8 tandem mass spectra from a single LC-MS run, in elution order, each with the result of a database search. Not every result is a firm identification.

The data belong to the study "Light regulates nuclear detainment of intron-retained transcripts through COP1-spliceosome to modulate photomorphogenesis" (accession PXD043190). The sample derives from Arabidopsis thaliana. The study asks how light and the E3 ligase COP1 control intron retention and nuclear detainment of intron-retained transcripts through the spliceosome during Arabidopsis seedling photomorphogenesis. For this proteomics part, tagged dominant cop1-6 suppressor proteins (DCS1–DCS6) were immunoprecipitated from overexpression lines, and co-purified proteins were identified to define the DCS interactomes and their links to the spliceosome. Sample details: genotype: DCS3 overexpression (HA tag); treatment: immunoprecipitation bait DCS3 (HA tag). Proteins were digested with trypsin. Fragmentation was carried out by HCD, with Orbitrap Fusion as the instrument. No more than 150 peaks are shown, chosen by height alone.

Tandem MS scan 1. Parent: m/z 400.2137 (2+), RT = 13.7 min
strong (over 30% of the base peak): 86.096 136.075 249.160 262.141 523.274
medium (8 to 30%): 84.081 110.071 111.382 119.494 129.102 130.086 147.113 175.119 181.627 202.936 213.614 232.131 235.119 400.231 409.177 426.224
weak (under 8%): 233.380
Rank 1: unassigned

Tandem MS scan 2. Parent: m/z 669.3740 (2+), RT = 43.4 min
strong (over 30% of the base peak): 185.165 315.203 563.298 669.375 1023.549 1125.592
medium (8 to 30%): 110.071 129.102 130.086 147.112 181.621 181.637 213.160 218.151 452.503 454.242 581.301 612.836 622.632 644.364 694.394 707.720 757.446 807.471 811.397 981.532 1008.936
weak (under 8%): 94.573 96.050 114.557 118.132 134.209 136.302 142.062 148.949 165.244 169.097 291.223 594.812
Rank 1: unassigned

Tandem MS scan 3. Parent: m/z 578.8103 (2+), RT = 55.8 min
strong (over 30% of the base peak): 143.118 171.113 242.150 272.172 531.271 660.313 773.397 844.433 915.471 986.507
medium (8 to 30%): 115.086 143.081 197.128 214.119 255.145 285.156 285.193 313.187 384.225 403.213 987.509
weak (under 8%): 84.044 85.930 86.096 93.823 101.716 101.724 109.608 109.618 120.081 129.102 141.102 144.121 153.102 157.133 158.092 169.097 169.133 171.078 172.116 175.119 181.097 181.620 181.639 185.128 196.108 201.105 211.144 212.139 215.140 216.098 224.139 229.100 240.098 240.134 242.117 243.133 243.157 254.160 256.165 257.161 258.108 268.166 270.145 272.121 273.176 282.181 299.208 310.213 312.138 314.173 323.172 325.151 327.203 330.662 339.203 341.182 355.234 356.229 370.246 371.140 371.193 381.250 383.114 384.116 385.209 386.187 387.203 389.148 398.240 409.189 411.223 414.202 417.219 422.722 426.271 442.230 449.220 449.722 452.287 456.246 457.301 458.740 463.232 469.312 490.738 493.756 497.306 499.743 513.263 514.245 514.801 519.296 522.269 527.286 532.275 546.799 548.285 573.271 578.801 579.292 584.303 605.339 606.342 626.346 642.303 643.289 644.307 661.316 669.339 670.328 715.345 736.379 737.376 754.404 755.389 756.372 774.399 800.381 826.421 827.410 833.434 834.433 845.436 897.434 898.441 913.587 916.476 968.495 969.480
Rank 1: unknown

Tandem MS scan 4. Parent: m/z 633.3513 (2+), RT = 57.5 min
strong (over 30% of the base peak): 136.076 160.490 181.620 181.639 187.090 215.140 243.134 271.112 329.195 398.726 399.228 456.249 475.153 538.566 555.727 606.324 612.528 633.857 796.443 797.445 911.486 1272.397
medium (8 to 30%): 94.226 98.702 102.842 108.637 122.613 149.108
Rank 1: none found

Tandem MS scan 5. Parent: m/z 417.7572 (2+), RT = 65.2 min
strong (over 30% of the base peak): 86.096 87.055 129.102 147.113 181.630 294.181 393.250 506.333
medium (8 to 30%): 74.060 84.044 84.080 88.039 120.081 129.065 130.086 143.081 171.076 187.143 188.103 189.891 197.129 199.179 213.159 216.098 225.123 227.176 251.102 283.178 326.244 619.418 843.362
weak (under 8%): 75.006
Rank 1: NTLLVFK, 90%
Formula: C40H67N9O10
Stretches of unproven order: N1-T2
Marked peaks: 74.060 is immonium T, 84.080 is immonium K-17, 86.096 is immonium L/I, 87.055 is a1, 120.081 is immonium F, 129.102 is y1-18, 130.086 is y1-17, 147.113 is y1, 188.103 is a2, 199.179 is int LL-28, 213.159 is int LV, 216.098 is b2, 227.176 is int LL, 294.181 is y2, 326.244 is int LLV, 393.250 is y3, 506.333 is y4, 619.418 is y5

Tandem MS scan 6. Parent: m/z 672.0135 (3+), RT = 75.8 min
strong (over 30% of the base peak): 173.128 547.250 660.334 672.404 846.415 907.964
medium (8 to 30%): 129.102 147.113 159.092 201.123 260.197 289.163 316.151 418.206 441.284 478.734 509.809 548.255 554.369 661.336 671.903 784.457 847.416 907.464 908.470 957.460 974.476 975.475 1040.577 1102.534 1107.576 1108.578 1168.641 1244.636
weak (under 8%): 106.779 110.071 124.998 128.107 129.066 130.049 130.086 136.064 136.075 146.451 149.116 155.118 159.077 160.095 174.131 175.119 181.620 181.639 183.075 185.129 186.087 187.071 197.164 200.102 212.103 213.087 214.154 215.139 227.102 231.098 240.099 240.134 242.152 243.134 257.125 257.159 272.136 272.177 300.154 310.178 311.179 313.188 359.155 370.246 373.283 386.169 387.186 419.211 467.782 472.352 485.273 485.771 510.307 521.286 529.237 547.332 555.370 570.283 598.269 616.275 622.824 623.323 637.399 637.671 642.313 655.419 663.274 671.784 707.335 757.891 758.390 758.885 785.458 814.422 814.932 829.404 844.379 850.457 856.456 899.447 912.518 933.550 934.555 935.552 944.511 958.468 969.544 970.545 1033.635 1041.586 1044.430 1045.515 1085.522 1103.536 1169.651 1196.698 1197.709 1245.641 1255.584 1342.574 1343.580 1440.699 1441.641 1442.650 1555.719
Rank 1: none found

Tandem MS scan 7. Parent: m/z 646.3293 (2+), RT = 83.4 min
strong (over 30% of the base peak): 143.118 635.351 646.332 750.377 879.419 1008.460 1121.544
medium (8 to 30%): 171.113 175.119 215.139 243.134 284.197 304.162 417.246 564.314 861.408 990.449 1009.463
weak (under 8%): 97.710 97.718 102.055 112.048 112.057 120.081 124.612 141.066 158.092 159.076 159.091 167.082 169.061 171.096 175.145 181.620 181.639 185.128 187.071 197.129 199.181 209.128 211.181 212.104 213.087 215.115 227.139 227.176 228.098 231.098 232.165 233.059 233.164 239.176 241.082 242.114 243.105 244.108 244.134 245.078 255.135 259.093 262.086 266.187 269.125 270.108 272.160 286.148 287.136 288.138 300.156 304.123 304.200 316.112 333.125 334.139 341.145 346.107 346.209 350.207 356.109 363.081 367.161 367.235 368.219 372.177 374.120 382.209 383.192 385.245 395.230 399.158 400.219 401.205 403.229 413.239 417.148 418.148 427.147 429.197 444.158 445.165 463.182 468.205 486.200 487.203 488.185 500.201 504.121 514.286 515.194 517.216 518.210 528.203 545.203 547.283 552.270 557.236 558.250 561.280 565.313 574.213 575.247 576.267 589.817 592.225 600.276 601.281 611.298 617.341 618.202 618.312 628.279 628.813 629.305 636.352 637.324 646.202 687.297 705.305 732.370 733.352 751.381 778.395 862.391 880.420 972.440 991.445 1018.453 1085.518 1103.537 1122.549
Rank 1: unknown

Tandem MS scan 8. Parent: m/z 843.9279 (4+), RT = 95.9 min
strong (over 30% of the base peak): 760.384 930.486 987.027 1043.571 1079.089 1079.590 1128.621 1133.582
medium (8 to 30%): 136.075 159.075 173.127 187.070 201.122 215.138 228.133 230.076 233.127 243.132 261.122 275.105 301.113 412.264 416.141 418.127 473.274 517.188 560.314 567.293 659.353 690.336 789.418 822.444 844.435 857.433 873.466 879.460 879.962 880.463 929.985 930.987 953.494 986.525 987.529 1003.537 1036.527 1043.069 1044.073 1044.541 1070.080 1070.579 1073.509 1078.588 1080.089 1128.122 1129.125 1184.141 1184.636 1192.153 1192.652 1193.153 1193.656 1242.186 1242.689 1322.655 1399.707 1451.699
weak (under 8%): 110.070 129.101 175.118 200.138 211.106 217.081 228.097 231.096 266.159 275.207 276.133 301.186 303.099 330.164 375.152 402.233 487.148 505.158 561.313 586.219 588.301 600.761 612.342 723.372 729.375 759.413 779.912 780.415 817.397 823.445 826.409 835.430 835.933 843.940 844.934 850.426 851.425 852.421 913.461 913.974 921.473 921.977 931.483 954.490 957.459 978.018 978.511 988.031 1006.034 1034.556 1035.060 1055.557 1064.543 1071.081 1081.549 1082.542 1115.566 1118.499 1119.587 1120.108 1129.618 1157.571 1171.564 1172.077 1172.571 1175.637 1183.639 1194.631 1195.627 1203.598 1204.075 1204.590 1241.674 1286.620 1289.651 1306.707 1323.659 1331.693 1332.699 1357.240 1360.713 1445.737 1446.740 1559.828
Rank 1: no confident match